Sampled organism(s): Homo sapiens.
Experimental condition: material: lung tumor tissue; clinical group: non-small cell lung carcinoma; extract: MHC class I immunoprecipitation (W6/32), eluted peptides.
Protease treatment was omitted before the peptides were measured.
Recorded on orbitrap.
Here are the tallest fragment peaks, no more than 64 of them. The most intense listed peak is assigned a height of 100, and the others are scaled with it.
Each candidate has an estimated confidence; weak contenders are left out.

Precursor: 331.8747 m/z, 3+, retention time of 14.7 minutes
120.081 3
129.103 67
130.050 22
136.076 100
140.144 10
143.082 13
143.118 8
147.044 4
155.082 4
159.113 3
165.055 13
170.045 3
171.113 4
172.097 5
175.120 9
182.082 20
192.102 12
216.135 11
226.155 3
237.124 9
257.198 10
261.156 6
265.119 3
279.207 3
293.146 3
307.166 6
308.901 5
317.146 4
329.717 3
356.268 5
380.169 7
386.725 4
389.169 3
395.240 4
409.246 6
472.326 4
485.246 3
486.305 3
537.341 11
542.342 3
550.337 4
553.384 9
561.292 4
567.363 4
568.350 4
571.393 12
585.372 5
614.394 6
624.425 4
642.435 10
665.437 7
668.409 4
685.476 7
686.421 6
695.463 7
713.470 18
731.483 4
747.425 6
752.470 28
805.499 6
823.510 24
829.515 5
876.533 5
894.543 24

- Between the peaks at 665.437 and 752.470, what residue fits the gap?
  Gap 87.033: serine (S), residue mass 87.032.

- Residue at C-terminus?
  Residue: tyrosine (Y).

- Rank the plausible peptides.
  * VAASKKKVY | 99%

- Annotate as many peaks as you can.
    136.08 imm Y
  143.08 int(AA)
  143.12 a2
  171.11 b2
  182.08 y1
  216.14 int(SK)
  257.20 int(KK)
  356.27 int(KKV)
  409.25 y3
  472.33 int(SKKK)
  537.34 y4
  567.36 b6-H2O
  568.35 b6-NH3
  585.37 b6
  665.44 y5
  685.48 a7
  695.46 b7-H2O
  713.47 b7
  752.47 y6
  805.50 y7-H2O
  823.51 y7
  876.53 y8-H2O
  894.54 y8

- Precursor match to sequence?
  Theoretical m/z = 331.8746, thus error = +0.4 ppm.

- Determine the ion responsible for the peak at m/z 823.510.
  The identity of the m/z 823.510 peak is y7: the last 7 residues (ASKKKVY), charge 1+.

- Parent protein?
  DNA-directed RNA polymerase III subunit RPC6 (POLR3F, Q9H1D9), residues 142 to 150.

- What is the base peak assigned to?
  m/z 136.076 corresponds to imm Y, i.e. the immonium ion of tyrosine.